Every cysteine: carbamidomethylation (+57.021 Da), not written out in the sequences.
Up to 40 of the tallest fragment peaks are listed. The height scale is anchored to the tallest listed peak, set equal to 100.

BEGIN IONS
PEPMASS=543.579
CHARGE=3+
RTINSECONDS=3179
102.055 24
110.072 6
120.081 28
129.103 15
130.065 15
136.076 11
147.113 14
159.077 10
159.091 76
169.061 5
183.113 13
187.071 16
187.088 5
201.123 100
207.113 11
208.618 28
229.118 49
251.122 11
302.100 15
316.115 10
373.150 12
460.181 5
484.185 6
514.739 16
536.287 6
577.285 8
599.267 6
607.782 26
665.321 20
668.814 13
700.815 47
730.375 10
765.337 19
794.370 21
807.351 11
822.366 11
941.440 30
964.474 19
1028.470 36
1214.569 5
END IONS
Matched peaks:
mz,ion
147.113,y1
536.287,y4
665.321,y5
794.370,y6
941.440,y7
1028.470,y8
514.739,y8²⁺
1214.569,y9
607.782,y9²⁺
700.815,y11²⁺
765.337,y12²⁺
229.118,b2
129.103,y1-H2O
730.375,y6-CH4SO
964.474,y8-CH4SO
599.267,y9-NH3²⁺
668.814,y11-CH4SO²⁺
201.123,a2
159.077,int EG-CO
169.061,int EG-H2O
187.071,int EG
316.115,int EGE
373.150,int GEW
460.181,int GEWS
102.055,imm E
120.081,imm F
159.091,imm W
Sequence: VEGEWSFEENM[Oxidation]KK
ID confidence: 0.99
Close rivals: none found
Modifications: oxidation on M11 | Chemical formula: C71H105N17O25S | Precursor neutral mass: 1627.715 Da | Order taken from the database: G3-E4, N10-K12

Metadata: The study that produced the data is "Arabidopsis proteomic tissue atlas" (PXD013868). This sample is of Arabidopsis thaliana origin. Sample details: strain: Columbia-0; genotype: wild type. The protease used was trypsin. The measurements used Q Exactive HF as the mass spectrometer and HCD for fragmentation.